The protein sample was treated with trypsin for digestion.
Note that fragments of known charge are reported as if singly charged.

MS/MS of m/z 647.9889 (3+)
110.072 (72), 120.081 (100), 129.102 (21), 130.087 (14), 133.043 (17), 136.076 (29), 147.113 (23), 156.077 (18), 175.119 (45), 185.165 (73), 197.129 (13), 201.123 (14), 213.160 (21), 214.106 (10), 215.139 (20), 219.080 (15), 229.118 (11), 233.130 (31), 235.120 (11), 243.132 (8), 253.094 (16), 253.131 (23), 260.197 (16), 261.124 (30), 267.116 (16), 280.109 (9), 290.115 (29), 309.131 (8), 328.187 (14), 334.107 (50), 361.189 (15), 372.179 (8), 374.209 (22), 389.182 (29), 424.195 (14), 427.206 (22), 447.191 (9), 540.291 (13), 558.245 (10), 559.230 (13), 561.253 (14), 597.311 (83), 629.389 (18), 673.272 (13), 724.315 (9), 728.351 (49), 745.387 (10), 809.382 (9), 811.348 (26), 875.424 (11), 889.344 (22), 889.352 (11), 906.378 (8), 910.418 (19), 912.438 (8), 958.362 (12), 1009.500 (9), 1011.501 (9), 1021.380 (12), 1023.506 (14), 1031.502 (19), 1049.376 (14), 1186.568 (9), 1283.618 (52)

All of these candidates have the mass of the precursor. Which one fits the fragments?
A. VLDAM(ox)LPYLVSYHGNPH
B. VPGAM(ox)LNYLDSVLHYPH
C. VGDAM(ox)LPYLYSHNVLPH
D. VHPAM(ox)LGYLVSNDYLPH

(A)

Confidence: 99%
Labelled peaks:
mz,ion
185.165,a2
110.072,immonium H
1283.618,y11
334.107,DAM(ox) internal
136.076,immonium Y
811.348,y7
253.131,y2
374.209,LPY internal
213.160,b2
910.418,y8
156.077,y1
328.187,b3
424.195,y4
561.253,y5
1023.506,y9
235.120,y2-H2O
447.191,LDAM(ox) internal
1186.568,y10
724.315,y6
309.131,HGN internal